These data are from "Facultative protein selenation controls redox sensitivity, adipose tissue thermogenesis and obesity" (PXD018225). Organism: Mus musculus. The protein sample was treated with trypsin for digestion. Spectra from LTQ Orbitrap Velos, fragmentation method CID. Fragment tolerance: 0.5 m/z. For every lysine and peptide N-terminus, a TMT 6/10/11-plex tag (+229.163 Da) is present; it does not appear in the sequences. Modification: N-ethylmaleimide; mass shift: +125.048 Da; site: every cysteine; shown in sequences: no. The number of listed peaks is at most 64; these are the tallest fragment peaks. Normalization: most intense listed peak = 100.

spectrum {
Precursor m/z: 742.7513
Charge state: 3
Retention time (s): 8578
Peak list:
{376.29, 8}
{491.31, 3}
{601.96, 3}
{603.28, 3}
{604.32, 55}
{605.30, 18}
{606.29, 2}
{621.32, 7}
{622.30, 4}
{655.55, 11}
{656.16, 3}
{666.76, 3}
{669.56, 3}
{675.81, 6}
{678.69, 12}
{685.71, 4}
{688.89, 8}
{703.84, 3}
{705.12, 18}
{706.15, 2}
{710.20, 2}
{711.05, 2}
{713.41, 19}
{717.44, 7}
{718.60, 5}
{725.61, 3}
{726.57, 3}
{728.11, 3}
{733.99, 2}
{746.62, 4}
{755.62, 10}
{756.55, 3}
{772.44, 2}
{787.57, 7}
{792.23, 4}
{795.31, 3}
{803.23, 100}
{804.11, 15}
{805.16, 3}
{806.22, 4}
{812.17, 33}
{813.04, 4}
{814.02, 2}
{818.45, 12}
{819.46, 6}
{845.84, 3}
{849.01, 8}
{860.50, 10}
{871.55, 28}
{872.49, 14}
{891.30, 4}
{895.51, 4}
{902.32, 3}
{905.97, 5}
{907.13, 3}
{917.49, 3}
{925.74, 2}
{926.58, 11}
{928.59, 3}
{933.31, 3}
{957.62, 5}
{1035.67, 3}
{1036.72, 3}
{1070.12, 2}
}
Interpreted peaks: 803.23 is b12-H2O++; 604.32 is y2; 812.17 is b12++; 871.55 is b6; 605.30 is y2 iso1; 705.12 is b10++; 872.49 is b6 iso1; 678.69 is y8++; 818.45 is y4; 655.55 is b9++; 755.62 is b11++; 376.29 is y1; 717.44 is y3; 819.46 is y4 iso1; 772.44 is b5
What it could be:
- LSVENVPCIVTLCK, 0.99
Modified residues: only the fixed ones; Chemical formula: C94[13C]8H170N20[15N]2O28S2; Monoisotopic mass: 2225.2205 Da; Mass error: +5.2 ppm; Explained intensity: 61%; Bond coverage: 7 of 13; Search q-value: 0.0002; Taxon: Mus musculus; Residues the ladder does not order: L1-N5, P7-I9